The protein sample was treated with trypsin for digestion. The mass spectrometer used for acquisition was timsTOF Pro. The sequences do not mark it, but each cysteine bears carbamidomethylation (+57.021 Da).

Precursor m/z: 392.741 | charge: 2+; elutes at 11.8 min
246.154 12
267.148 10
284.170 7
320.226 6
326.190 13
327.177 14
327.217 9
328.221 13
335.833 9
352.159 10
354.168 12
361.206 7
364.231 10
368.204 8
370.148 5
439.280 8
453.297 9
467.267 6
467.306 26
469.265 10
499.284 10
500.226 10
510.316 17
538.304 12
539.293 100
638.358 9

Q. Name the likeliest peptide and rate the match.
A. {"AVRPDVK": "90%"}

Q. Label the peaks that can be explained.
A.
b3: 327.217
y3: 361.206
b5: 539.293
b6: 638.358

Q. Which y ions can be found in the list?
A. y3.

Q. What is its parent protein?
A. Pyruvate, phosphate dikinase (CA606_05865, A0A290MIS4), residues 841 to 847; it is shared, with other genes numbering 1.

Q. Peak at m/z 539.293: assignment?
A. The m/z 539.293 peak is b5, meaning the first 5 residues (AVRPD), charge 1+.

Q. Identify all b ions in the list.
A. b3, b5 and b6.